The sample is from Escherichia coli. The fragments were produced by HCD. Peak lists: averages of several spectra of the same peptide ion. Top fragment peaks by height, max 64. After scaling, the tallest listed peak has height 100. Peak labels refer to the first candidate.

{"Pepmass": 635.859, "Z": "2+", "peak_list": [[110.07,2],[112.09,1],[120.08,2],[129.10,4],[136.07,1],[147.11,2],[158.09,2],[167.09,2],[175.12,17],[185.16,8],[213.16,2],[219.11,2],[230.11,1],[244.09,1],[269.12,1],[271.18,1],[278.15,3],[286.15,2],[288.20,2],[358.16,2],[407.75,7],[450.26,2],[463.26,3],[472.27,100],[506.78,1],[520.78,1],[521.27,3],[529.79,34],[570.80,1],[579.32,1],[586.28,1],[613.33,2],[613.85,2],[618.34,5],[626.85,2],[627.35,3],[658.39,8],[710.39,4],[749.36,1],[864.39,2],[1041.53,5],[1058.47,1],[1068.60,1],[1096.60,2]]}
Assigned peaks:
m/z 175.12: y1 +R
m/z 288.20: y2 +L
m/z 658.39: y6
m/z 407.75: y7++ +R
m/z 472.27: y8++ +E
m/z 529.79: y9++ +N(deam)
m/z 579.32: y10++ +V
m/z 213.16: b2 +LV
m/z 613.33: b5 +N(deam)ER
m/z 710.39: b6 +P
m/z 1096.60: b10
m/z 158.09: y1-NH3
m/z 271.18: y2-NH3
m/z 463.26: y8-H2O++
m/z 1041.53: y9-NH3
m/z 520.78: y9-H2O++
m/z 521.27: y9-NH3++
m/z 570.80: y10-NH3++
m/z 185.16: a2
m/z 1068.60: a10
m/z 626.85: p-H2O++
m/z 627.35: p-NH3++
m/z 286.15: internal-ER
m/z 112.09: imm(R-NH3)
Peptide call: LVN(deam)ERPATTLR
Reliability: confident, 99%
Next best: n/a
Modifications: deamidation on N3 | Molecular formula: C54H95N17O18 | Monoisotopic mass: 1269.7041 Da | Bond coverage: 8 of 10 | Stretches of unproven order: A7-T9